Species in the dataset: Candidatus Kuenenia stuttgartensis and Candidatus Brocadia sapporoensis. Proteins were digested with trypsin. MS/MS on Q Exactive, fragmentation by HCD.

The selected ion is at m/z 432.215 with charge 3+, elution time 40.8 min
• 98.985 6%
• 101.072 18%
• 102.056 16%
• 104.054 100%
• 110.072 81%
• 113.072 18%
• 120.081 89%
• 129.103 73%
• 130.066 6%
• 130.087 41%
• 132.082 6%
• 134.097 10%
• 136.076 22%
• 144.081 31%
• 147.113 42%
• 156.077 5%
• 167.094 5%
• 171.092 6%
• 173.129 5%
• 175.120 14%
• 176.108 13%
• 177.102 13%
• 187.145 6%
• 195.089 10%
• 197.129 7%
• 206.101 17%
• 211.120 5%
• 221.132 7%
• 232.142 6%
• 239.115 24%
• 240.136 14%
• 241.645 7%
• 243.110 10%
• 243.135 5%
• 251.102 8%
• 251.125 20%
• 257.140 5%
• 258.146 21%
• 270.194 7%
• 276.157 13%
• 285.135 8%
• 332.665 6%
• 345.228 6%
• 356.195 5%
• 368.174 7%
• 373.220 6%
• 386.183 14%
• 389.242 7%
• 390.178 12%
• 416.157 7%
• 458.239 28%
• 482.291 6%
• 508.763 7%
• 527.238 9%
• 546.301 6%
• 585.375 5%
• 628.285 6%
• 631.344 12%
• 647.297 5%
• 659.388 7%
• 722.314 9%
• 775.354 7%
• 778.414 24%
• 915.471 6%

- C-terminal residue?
  K, lysine.

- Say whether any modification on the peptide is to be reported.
  No.

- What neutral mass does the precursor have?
  With 1.00728 as the proton mass, (m/z − 1.00728) × 3 = 1293.623 Da.

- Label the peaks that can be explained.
  - y1 +K, 147.113
- y2 +E, 276.157
- y3 +I, 389.242
- y5 +NQ, 631.344
- y6 +F, 778.414
- y7 +H, 915.471
- y7++, 458.239
- y8++ +T, 508.763
- y1-H2O, 129.103
- y1-NH3, 130.087
- y2-H2O, 258.146
- a2, 251.125
- int TH-CO, 211.120
- int TH, 239.115
- int NQ, 243.110
- int IE, 243.135
- int HF-CO, 257.140
- int HF, 285.135
- int NQI, 356.195
- int FTH-H2O, 368.174
- int FTH, 386.183
- int FNQ, 390.178
- int HFNQ, 527.238
- Imm-Q, 101.072
- Imm-E, 102.056
- Imm-M, 104.054
- Imm-H, 110.072
- Imm-F, 120.081

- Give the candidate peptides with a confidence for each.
  MFTHFNQIEK (very strong)